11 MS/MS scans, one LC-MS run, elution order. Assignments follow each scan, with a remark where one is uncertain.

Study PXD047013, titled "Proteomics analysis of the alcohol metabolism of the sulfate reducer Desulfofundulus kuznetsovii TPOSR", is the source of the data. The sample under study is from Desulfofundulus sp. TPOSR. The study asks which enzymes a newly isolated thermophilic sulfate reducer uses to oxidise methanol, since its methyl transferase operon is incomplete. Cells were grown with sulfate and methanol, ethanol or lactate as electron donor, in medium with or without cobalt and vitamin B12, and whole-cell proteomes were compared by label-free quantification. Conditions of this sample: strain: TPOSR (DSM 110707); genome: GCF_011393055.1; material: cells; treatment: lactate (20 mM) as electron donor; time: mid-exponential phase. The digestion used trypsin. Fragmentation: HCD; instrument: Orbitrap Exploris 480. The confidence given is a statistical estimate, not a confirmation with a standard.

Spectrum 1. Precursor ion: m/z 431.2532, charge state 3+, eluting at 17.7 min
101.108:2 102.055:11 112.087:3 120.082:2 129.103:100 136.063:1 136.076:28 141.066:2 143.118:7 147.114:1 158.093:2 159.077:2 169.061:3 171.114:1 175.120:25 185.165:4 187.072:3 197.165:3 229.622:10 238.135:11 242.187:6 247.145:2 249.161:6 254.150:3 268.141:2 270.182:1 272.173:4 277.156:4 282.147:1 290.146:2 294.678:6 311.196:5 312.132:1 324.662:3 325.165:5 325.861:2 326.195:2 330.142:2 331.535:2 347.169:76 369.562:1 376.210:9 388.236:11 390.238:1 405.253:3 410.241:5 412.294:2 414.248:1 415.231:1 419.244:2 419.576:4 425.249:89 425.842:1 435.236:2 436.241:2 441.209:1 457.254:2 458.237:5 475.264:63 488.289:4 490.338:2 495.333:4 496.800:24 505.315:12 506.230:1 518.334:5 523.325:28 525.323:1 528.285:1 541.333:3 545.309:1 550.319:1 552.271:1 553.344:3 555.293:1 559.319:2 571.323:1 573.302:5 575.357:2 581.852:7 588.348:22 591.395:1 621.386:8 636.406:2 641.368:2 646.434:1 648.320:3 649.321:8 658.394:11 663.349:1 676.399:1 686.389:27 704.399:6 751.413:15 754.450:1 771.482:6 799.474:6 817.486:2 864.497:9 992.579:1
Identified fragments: none made
Top candidate: no confident match

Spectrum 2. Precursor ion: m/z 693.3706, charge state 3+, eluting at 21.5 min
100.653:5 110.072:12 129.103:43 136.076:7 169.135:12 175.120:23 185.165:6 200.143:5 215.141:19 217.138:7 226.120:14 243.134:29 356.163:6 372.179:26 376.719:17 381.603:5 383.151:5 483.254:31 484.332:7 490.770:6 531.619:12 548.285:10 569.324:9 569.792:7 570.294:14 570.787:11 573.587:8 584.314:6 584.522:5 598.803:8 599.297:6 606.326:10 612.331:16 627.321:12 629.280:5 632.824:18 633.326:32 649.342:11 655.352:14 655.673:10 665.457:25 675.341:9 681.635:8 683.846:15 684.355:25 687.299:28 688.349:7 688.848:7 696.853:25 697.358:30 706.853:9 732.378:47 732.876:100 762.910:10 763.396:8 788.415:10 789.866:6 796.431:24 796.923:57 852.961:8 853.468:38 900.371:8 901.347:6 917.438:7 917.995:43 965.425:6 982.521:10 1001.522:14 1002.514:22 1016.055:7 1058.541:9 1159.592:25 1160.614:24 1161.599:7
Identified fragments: y1 (175.120); y8++ (483.254); y11++ (632.824); y12++ (696.853); y13++ (732.378); y14++ (796.431); y15++ (852.961); b2 (243.134); b3 (372.179); y6-NH3 (688.349); a2 (215.141); imm(Y) (136.076); y11++ isotope (633.326); y12++ isotope (697.358); y13++ isotope (732.876); y15++ isotope (853.468)
Top candidate: LEELKAQGIEPYGGRYPR isolated at M+2 0.70 or LEELKAQ[Deamidated]GIEPYGGRYPR isolated at M+1 0.15
Either deamidation, or the instrument picked a heavier isotope.

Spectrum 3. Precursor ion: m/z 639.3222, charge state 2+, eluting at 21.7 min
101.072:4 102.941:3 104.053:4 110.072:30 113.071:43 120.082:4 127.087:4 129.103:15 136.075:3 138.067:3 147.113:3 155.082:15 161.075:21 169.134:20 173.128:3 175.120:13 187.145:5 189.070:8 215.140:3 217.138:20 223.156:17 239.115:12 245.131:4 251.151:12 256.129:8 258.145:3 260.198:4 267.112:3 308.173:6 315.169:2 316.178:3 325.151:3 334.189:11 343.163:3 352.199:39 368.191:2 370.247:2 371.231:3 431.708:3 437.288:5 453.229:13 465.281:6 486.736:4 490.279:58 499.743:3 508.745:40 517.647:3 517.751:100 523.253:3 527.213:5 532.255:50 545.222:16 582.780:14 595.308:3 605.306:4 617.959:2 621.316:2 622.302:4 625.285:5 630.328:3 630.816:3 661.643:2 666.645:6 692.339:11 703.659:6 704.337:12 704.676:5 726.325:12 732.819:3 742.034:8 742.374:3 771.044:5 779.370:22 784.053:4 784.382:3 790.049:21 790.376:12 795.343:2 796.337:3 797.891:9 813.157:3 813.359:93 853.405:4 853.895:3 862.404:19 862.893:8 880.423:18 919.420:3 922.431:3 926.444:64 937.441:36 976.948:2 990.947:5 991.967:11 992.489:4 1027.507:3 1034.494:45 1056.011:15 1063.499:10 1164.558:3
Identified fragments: y1 (175.120); y3 (453.229); y5 (625.285); y6 (726.325); y7 (813.359); y8 (926.444); y9 (1063.499); y9++ (532.255); y10 (1164.558); y10++ (582.780); b2 (215.140); b3 (352.199); b4 (465.281); y7-H2O (795.343); y7-NH3 (796.337); y9-H2O++ (523.253); b3-H2O (334.189); a2 (187.145); a4 (437.288); parent-NH3++ (630.816); imm(M) (104.053); imm(H) (110.072); imm(F) (120.082)
Top candidate: ITHISTGDMFR 0.99

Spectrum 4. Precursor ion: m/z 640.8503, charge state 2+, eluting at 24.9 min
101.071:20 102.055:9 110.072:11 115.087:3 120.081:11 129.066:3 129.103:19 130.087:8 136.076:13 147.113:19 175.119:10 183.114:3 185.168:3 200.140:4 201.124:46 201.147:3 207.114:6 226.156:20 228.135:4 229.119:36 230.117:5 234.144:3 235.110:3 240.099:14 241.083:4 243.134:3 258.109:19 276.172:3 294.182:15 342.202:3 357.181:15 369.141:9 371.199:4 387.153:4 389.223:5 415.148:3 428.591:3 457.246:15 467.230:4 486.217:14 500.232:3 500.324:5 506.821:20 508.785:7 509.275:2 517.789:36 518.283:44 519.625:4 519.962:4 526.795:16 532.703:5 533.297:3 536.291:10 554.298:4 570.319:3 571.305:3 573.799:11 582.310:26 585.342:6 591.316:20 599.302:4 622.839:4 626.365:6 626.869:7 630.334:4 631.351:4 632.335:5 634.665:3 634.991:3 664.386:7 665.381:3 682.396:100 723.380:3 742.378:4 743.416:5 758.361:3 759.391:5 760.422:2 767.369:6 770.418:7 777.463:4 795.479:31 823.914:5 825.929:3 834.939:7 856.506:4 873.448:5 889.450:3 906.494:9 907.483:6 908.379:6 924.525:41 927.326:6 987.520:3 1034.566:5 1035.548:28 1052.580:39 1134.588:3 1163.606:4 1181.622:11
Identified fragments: y1 (147.113); y2 (294.182); y3 (457.246); y4 (585.342); y5 (682.396); y6 (795.479); y7 (924.525); y8 (1052.580); y8++ (526.795); y9 (1181.622); y9++ (591.316); b2 (229.119); b3 (357.181); b4 (486.217); b5 (599.302); b8 (987.520); b9 (1134.588); y1-H2O (129.103); y1-NH3 (130.087); y2-H2O (276.172); y8-H2O (1034.566); y8-NH3 (1035.548); y8-H2O++ (517.789); y8-NH3++ (518.283); y9-H2O (1163.606); y9-H2O++ (582.310); a2 (201.124); parent-NH3++ (632.335); internal PK (226.156); internal EQ-H2O (240.099); internal EL (243.134); internal EQ (258.109); internal EQE-H2O (369.141); internal EQE (387.153); internal PKYF (536.291); imm(Q) (101.071); imm(E) (102.055); imm(F) (120.081); imm(Y) (136.076)
Top candidate: VEQELPKYFK 0.99

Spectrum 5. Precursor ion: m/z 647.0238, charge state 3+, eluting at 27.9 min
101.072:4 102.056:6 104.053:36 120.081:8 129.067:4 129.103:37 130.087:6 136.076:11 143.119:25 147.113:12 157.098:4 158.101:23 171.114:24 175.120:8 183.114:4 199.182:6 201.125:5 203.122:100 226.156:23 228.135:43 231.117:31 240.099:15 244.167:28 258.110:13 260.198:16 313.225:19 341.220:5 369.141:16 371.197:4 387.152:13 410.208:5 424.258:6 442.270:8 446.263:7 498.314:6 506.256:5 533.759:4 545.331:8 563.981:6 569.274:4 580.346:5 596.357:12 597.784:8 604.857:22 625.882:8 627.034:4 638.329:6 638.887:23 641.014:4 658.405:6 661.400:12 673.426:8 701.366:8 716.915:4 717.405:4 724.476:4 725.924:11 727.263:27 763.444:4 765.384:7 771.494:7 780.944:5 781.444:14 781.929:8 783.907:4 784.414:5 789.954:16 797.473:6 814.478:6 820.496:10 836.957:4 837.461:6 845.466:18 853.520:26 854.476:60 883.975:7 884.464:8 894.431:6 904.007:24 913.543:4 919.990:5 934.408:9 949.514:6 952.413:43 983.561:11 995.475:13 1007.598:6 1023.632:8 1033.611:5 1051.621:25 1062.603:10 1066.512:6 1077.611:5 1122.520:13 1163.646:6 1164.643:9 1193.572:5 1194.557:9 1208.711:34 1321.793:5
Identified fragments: y1 (147.113); y2 (260.198); y4 (446.263); y5 (545.331); y6 (673.426); y7 (820.496); y8 (983.561); y10 (1208.711); y10++ (604.857); y11 (1321.793); y11++ (661.400); y12++ (725.924); y13++ (789.954); y14++ (854.476); y15++ (904.007); b2 (231.117); y1-H2O (129.103); y1-NH3 (130.087); y12-H2O++ (716.915); y12-NH3++ (717.405); y13-H2O++ (780.944); y13-NH3++ (781.444); y14-H2O++ (845.466); a2 (203.122); parent-NH3+++ (641.014); internal EQE-H2O (369.141); internal QEL (371.197); internal EQE (387.152); imm(Q) (101.072); imm(E) (102.056); imm(M) (104.053); imm(F) (120.081); imm(Y) (136.076)
Top candidate: MVEQELPKYFKVGEIK isolated at M+1 0.99

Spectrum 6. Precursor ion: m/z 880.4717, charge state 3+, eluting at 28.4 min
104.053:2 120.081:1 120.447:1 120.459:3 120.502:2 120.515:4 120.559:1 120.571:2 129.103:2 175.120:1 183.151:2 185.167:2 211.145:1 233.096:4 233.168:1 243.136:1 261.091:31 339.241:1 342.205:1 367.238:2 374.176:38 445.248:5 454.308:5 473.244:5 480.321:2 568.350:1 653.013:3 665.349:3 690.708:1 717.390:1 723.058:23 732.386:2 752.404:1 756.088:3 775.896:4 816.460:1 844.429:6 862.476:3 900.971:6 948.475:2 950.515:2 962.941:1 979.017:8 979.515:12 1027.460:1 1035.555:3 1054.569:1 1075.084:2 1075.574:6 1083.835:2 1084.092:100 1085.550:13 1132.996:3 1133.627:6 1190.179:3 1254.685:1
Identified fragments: none made
Top candidate: none found

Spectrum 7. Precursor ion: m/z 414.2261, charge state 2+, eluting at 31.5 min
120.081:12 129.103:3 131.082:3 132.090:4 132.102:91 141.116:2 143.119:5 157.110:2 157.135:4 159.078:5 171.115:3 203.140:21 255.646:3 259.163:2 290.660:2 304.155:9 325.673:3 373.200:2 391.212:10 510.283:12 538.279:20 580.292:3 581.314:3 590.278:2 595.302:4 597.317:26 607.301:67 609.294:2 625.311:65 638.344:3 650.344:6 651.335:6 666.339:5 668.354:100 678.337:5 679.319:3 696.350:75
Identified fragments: y1 (132.102); y2 (203.140); b3 (391.212); b4 (538.279); b5 (625.311); b6 (696.350); b3-H2O (373.200); b5-H2O (607.301); b5-H2O++ (304.155); b6-H2O (678.337); b6-NH3 (679.319); a4 (510.283); a5 (597.317); a6 (668.354); internal SA-CO (131.082); internal SA (159.078); imm(F) (120.081)
Top candidate: RFSFSAL 0.95

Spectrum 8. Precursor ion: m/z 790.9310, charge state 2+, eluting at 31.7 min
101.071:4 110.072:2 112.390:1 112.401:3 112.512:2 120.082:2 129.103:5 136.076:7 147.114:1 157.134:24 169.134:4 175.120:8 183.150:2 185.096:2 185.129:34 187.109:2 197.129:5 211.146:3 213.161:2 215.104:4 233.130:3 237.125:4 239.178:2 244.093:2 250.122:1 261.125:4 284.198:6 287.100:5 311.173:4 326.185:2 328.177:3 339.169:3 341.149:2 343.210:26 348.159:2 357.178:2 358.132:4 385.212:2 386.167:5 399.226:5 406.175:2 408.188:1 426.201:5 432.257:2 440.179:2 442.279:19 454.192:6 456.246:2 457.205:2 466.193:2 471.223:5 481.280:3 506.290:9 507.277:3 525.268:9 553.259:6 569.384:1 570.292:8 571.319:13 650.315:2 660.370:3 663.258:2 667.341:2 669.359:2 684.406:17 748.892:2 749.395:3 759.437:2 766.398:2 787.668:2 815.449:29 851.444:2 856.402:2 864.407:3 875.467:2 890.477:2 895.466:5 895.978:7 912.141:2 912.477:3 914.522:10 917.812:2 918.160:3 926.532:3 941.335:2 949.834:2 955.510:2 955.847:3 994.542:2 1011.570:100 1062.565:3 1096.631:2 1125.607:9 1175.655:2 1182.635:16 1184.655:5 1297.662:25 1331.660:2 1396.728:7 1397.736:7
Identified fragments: y1 (175.120); y3 (343.210); y4 (442.279); y5 (571.319); y6 (684.406); y7 (815.449); y8 (914.522); y9 (1011.570); y9++ (506.290); y10 (1125.607); y11 (1182.635); y12 (1297.662); y13 (1396.728); b2 (185.129); b3 (284.198); b4 (399.226); b5 (456.246); b6 (570.292); b7 (667.341); y3-NH3 (326.185); y9-NH3 (994.542); b6-NH3 (553.259); b7-NH3 (650.315); a2 (157.134); internal PV-CO (169.134); internal VD-CO (187.109); internal PV (197.129); internal LV (213.161); internal VD (215.104); internal DGN (287.100); internal NPV (311.173); internal LVDG (385.212); internal VDGN (386.167); y13 isotope (1397.736)
Top candidate: ALVDGNPVMLEVPAR 0.99

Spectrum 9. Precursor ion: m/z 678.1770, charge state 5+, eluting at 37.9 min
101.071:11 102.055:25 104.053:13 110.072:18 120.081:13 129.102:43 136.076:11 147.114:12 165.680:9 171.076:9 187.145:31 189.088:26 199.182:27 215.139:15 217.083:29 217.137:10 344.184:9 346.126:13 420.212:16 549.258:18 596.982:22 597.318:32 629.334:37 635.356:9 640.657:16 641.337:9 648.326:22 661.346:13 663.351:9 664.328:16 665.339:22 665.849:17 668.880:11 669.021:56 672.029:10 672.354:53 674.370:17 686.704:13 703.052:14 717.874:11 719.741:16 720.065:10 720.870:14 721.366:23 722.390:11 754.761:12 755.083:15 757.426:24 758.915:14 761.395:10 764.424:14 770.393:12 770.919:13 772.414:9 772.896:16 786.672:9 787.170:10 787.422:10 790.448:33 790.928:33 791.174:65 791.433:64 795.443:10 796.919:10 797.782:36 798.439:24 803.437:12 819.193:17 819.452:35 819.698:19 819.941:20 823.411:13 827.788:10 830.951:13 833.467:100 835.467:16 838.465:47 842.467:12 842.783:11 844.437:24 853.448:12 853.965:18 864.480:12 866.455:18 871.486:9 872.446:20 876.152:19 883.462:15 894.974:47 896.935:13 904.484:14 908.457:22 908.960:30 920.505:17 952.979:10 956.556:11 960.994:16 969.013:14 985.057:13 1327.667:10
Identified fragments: y1 (147.114); y4 (420.212); y5 (549.258); y6 (648.326); y7 (761.395); y13++ (722.390); y18++ (985.057); y22+++ (797.782); y23+++ (835.467); b7 (883.462); b14++ (830.951); b15++ (866.455); b20+++ (757.426); b23+++ (876.152); y1-H2O (129.102); y8-H2O (842.467); y15-H2O++ (819.452); y15-NH3++ (819.941); a2 (199.182); imm(Q) (101.071); imm(E) (102.055); imm(H) (110.072)
Top candidate: LIERQNEITLAHNQALVGR[Methyl]VEQVLVEGESK 0.20 or LIERQNEITLAHNQALVGRVE[Methyl]QVLVEGESK 0.20
The site of the modification is ambiguous.

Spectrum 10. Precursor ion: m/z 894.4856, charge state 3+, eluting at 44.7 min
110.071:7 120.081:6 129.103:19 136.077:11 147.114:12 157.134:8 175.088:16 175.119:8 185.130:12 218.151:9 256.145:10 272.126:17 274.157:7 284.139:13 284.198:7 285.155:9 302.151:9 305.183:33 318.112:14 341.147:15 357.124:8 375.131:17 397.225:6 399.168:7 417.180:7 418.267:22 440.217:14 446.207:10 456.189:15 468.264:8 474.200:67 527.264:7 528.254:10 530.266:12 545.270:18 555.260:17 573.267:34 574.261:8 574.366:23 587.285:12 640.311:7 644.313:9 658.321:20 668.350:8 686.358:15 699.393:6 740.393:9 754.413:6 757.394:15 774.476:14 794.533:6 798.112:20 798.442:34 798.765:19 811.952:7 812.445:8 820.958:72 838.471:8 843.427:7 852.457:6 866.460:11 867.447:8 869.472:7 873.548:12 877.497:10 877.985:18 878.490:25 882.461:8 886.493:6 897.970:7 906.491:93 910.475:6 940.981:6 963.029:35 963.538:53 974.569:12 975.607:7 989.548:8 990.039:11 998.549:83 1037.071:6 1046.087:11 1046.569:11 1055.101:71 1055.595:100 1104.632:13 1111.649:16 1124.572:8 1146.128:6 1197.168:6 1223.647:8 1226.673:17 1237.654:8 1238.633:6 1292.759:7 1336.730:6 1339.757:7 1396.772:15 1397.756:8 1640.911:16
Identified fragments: y1 (147.114); y2 (218.151); y3 (305.183); y4 (418.267); y6 (574.366); y8 (774.476); y9 (873.548); y11 (1111.649); y12 (1226.673); y13 (1339.757); y14 (1396.772); y16 (1640.911); y16++ (820.958); y17++ (877.985); y18++ (906.491); y19++ (963.029); y20++ (998.549); y21++ (1055.101); y22++ (1104.632); b3 (272.126); b4 (474.200); b5 (573.267); b6 (686.358); b7 (757.394); y16-H2O++ (811.952); y16-NH3++ (812.445); y17-NH3++ (869.472); y18-NH3++ (897.970); y20-H2O++ (989.548); y20-NH3++ (990.039); y21-H2O++ (1046.087); y21-NH3++ (1046.569); y23-NH3++ (1197.168); b4-H2O (456.189); b5-H2O (555.260); b6-H2O (668.350); b8-H2O (852.457); b24-H2O++ (1223.647); a2 (129.103); a4 (446.207); internal IA-CO (157.134); internal IA (185.130); internal W[Oxidation]V-CO (274.157); internal VIA (284.198); internal IGN (285.155); internal W[Oxidation]V (302.151); internal DW[Oxidation] (318.112); internal GDW[Oxidation] (375.131); internal DW[Oxidation]V (417.180); internal DW[Oxidation]VI (530.266); imm(H) (110.071); imm(F) (120.081); y17++ isotope (878.490); y19++ isotope (963.538); y21++ isotope (1055.595)
Top candidate: VGDW[Oxidation]VIAIGNPFGLDHTVTVGVISAK 0.90

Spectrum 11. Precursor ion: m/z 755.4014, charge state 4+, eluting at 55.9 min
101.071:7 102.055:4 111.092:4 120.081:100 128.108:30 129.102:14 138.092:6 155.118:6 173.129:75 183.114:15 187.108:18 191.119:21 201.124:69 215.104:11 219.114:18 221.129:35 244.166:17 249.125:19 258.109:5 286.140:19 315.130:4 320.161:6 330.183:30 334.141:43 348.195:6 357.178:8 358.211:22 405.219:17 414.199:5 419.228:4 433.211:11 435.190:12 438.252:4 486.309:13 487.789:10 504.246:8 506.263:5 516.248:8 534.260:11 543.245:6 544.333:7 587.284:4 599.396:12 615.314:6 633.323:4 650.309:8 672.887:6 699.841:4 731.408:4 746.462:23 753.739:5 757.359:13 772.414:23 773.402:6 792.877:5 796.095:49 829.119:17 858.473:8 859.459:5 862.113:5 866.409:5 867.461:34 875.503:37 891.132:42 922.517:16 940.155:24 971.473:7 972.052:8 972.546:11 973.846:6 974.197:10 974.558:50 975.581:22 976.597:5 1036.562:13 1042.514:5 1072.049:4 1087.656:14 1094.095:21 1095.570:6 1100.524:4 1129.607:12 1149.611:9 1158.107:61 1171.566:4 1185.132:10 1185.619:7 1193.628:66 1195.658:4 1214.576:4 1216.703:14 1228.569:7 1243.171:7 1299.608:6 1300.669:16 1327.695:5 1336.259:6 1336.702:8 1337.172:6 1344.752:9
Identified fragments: none made
Top candidate: no confident match